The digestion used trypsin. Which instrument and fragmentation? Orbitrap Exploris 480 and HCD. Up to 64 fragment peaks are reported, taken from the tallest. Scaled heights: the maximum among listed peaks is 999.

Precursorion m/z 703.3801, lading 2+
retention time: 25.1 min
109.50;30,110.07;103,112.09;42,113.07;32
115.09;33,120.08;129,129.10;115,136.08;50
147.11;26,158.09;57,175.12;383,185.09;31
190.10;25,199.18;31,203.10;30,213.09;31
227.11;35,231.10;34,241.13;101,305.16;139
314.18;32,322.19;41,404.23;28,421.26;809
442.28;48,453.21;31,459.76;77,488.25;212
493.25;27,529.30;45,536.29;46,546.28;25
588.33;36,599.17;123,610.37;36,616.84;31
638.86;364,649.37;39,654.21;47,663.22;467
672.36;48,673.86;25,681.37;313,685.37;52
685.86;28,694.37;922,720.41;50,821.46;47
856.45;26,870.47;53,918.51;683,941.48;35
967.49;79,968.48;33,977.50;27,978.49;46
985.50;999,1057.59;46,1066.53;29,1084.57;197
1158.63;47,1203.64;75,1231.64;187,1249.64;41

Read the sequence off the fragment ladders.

The neutral mass of the precursor (m/z 703.3801, 2+) is 1404.746 Da.

Beginning at water plus a proton (19.018), read the y ions from the C-terminus:
y1 175.12: +156.10 = R
y2 322.19: +147.07 = F
y3 421.26: +99.07 = V
y4 536.29: +115.03 = D
y5 649.37: +113.08 = L/I
y6 720.41: +71.04 = A
y7 821.46: +101.05 = T
y8 918.51: +97.05 = P
Last y ion to MH+: 487.24 = a gap, left open

Starting from a proton (1.007), the b series reads from the N-terminus:
b2 231.10: +230.09 = possibly E + T, or M + V
b4 488.25: +257.15 = possibly E + K, or R + T
b(n) 870.47: +382.22 = a gap, left open
b(n) 985.50: +115.03 = D
b(n) 1084.57: +99.07 = V
b(n) 1231.64: +147.07 = F
Remainder from the last b ion to MH+ minus water: 156.10 = R

Reading, N- to C-terminus: (230.09 Da)(257.15 Da)PTALDVFR (unresolved stretches are given as masses). L = Leu or Ile.

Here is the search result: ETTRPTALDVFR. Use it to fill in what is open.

ET accounts for the 230.09 gap (calc. 230.090).
TR accounts for the 257.15 gap (calc. 257.149).
The whole peptide comes to 1404.736 Da, against 1404.746 measured.

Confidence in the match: confident, 99%
Assigned peaks:
- 985.50: b(9)
- 694.37: prec-H2O²⁺
- 421.26: y(3)
- 918.51: y(8)
- 175.12: y(1)
- 638.86: y(11)²⁺
- 488.25: b(4)
- 1084.57: b(10)
- 1231.64: b(11)
- 305.16: y(2)-NH3
- 120.08: imm F
- 967.49: b(9)-H2O
- 459.76: y(8)²⁺
- 1203.64: a(11)
- 158.09: y(1)-NH3
- 870.47: b(8)
- 720.41: y(6)
- 1158.63: y(10)-NH3
- 821.46: y(7)
- 1057.59: y(9)-NH3
- 536.29: y(4)
- 529.30: y(9)-NH3²⁺
- 112.09: imm R-NH3
- 322.19: y(2)
- 649.37: y(5)
- 588.33: y(10)²⁺
- 231.10: b(2)
- 968.48: b(9)-NH3
- 213.09: b(2)-H2O
- 203.10: a(2)
- 404.23: y(3)-NH3
- 493.25: b(9)²⁺